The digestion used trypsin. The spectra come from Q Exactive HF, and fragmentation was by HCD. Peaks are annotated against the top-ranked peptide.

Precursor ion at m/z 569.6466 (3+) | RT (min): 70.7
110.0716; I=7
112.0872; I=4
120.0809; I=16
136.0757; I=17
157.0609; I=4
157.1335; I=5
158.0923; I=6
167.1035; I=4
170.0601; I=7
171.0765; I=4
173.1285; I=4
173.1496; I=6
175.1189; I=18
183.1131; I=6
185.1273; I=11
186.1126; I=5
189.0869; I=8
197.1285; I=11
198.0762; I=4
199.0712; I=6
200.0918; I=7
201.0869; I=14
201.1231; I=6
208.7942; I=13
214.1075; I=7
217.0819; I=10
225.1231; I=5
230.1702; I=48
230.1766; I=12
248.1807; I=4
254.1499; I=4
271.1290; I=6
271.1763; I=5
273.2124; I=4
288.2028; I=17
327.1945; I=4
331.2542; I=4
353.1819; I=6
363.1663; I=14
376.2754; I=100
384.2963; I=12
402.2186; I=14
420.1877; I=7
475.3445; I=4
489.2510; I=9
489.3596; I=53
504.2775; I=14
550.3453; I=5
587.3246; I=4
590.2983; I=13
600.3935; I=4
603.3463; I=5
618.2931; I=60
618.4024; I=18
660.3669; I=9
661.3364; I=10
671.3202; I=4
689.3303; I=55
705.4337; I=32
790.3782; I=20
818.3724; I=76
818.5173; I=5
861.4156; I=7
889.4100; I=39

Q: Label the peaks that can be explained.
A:
376.2754: y1 +K(tmt)
489.3596: y2 +I
618.4024: y3 +E
705.4337: y4 +S
818.5173: y5 +L
402.2186: b2 +(tmt)-GD
489.2510: b3 +S
618.2931: b4 +E
689.3303: b5 +A
818.3724: b6 +E
889.4100: b7 +A
600.3935: y3-H2O
671.3202: b5-H2O
590.2983: a4
661.3364: a5
790.3782: a6
861.4156: a7
157.1335: int. AL-CO
173.1285: int. LS-CO
183.1131: int. LS-H2O
185.1273: int. AL
189.0869: int. SE-CO
199.0712: int. SE-H2O
201.0869: int. EA
201.1231: int. LS
217.0819: int. SE
230.1702: tag ion

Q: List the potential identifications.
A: (tmt)-GDSEAEALSEIK(tmt)
Assignment confidence: 99%

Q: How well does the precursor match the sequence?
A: Theoretical m/z 569.6453; mass error +2.3 ppm.